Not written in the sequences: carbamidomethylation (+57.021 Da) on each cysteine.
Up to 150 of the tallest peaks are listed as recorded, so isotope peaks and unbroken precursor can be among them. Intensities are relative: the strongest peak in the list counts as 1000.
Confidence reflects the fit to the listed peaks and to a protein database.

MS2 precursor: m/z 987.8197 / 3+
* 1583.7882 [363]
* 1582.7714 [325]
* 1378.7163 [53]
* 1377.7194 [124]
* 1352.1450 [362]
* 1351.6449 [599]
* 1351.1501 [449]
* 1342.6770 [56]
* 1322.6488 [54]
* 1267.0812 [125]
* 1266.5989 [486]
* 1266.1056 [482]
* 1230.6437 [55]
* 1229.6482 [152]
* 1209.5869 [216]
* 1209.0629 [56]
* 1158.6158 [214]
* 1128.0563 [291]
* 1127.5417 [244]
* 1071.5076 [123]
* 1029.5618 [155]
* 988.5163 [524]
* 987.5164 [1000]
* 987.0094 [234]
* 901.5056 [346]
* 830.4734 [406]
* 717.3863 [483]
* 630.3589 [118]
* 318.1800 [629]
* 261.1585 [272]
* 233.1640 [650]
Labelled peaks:
a2	233.1640
b2	261.1585
b3	318.1800
y5	630.3589
y6	717.3863
y7	830.4734
y8	901.5056
y9	1029.5618
y20 2+	1127.5417
y10	1158.6158
y21 2+	1209.0629
y11	1229.6482
y11 isotope	1230.6437
y22 2+	1266.1056
y22 2+ isotope	1266.5989
y23 2+	1322.6488
y24 2+	1351.1501
y24 2+ isotope	1351.6449
y24 2+ 2nd isotope	1352.1450
y14-H2O	1582.7714
y14-NH3	1583.7882
ID: FLGLNYIDSNSHEELAEQALSLNEVR
How sure: 90%
Elemental formula: C129H201N35O45 | Calculated monoisotopic mass: 2960.4516 Da | Error: -4.8 ppm | Intensity explained: 72% | Observed mass: 2960.437 Da | Residues whose order the peaks leave open: F1-L2, I7-L15, L22-R26

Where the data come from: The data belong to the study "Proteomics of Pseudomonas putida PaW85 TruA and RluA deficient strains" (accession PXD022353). Species: Pseudomonas putida KT2440. Conditions of this sample: strain: PaW85 (KT2440 isogenic); material: whole cells; genotype: truA deletion; medium: M9 glucose + casamino acids; time: mid-log phase. The peptides come from proteins digested with trypsin. Mass spectrometer: LTQ Orbitrap XL.